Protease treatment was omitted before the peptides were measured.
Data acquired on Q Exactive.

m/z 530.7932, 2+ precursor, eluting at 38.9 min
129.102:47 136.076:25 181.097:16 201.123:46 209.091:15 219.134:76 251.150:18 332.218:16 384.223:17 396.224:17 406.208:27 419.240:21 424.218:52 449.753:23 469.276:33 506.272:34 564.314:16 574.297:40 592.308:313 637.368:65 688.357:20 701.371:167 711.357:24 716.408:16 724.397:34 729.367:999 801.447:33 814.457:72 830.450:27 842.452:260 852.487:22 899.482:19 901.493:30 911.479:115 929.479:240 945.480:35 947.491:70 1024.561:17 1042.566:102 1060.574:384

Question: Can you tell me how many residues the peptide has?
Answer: Number of residues: 10.

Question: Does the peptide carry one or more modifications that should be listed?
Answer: Yes, it has cyclisation to pyroglutamate on the N-terminus.

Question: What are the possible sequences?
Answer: [-17.0265]-QPKSPAHLSL, 99%

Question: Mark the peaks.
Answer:
a2 181.097
y2-H2O 201.123
b2 209.091
y2 219.134
int(HL) 251.150
y3 332.218
int(KSPA) 384.223
a4 396.224
b4-H2O 406.208
int(PAHL) 419.240
b4 424.218
y4 469.276
int(PAHLS) 506.272
a6 564.314
b6-H2O 574.297
b6 592.308
y6 637.368
a7 701.371
b7-H2O 711.357
y7 724.397
b7 729.367
a8 814.457
b8 842.452
y8 852.487
a9 901.493
b9-H2O 911.479
b9 929.479
precursor 1060.574

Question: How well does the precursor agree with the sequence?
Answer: A theoretical m/z of 530.7929 puts the error at +0.5 ppm.

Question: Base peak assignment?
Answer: m/z 729.367 is due to b7, that is, the first 7 residues (QPKSPAH), charge 1+.